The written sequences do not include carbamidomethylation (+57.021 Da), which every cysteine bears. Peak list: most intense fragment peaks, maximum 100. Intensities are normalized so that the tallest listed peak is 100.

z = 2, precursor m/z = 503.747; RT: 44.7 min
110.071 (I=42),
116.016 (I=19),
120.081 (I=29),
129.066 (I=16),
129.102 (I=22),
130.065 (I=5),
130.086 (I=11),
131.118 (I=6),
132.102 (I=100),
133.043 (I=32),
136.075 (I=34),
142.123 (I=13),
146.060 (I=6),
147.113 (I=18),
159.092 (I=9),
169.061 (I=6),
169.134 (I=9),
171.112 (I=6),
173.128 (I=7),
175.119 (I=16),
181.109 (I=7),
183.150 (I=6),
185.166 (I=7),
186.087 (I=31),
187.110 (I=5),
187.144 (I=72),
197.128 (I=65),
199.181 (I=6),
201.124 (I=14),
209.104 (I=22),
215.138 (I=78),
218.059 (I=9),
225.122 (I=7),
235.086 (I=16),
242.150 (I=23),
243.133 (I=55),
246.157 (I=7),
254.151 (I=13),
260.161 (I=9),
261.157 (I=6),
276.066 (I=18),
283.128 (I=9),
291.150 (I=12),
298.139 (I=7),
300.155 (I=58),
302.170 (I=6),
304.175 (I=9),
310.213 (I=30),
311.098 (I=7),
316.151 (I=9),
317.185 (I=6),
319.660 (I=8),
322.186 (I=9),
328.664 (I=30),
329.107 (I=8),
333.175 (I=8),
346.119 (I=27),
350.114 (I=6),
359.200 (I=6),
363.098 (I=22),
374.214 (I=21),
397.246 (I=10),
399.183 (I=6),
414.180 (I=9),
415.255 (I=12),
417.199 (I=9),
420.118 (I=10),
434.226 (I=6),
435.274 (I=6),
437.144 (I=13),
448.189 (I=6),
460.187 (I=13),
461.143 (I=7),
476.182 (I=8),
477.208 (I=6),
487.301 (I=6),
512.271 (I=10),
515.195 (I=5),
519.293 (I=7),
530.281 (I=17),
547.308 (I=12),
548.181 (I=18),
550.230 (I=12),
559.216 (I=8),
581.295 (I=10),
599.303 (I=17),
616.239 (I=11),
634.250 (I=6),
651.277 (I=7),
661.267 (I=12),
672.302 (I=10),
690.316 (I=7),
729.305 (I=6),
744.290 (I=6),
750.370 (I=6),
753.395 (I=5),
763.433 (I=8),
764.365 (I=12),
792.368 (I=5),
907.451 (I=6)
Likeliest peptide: ITISDCGQL 0.99
Molecular formula: C41H71N11O16S; Calculated mass: 1005.4801 Da; Cleavages seen: 6 of 8; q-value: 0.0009; Source protein: Peptidyl-prolyl cis-trans isomerase A (Ppia, P17742); Protein positions: 156-164; Protein's organism: Mus musculus; Neutral mass: 1005.479 Da; Order not fixed by the main ion series: I1-T2, I3-S4
Peak assignments: 132.102 [y1] | 133.043 [C(cam) immonium] | 187.144 [a2] | 197.128 [b2-H2O] | 215.138 [b2] | 242.150 [y2-H2O] | 243.133 [y2-NH3] | 260.161 [y2] | 298.139 [internal-ISD-H2O] | 300.155 [y3-NH3] | 302.170 [internal-TIS] | 310.213 [b3-H2O] | 316.151 [internal-ISD] | 317.185 [y3] | 346.119 [internal-CGQ] | 363.098 [internal-SDC] | 397.246 [b4-H2O] | 415.255 [b4] | 417.199 [internal-TISD] | 420.118 [internal-SDCG] | 460.187 [y4-NH3] | 461.143 [internal-DCGQ] | 476.182 [internal-ISDC] | 477.208 [y4] | 512.271 [b5-H2O] | 530.281 [b5] | 661.267 [y6-H2O] | 672.302 [b6-H2O] | 690.316 [b6]

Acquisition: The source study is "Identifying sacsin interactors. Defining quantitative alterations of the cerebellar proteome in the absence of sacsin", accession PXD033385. The study's record names Homo sapiens and Mus musculus. Sample conditions: strain: C57BL/6; material: cerebellum; genotype: Sacs knockout; extract: whole tissue lysate (8 M urea); method: Orbitrap Exploris 480. The digesting enzyme was trypsin. These are HCD spectra.